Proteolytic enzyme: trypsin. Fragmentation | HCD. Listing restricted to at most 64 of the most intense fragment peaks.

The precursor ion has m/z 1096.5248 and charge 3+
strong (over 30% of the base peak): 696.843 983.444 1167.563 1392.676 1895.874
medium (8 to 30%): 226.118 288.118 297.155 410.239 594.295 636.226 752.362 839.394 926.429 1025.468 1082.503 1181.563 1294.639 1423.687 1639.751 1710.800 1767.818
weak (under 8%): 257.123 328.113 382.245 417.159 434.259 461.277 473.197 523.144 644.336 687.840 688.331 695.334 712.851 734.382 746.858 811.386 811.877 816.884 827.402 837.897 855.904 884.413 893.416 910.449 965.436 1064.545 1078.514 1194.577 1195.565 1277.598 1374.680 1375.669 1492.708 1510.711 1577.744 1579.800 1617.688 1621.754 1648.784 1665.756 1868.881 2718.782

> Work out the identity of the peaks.
y4 (434.26) | y5 (594.30) | y6 (695.33) | y7 (752.36) | y8 (839.39) | y9 (926.43) | y10 (983.44) | y12 (1167.56) | y14 (1392.68) | y14(2+) (696.84) | y16 (1577.74) | y17 (1648.78) | b6 (644.34) | b8 (910.45) | b9 (1025.47) | b10 (1082.50) | b11 (1181.56) | b12 (1294.64) | b13 (1423.69) | b14 (1510.71) | b15 (1639.75) | b16 (1710.80) | b16(2+) (855.90) | b17 (1767.82) | b17(2+) (884.41) | b18 (1895.87) | y10-H2O (965.44) | y11-H2O (1078.51) | y14-H2O (1374.68) | y14-NH3 (1375.67) | y14-H2O(2+) (687.84) | y14-NH3(2+) (688.33) | b8-NH3 (893.42) | b12-NH3 (1277.60) | b14-H2O (1492.71) | b14-H2O(2+) (746.86) | b15-H2O (1621.75) | b15-H2O(2+) (811.39) | b15-NH3(2+) (811.88) | int QP (226.12) | int AGQ (257.12) | int SEA (288.12) | int PQA (297.16) | int PQAL (410.24) | int ESEA (417.16)

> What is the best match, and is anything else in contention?
  VMSNLVEHN[+0.9840]GVLESEAGQPQALGSSGTC[+57.0215]SSLK	firm

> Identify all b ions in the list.
b6, b8, b9, b10, b11, b12, b13, b14, b15, b16, b17 and b18.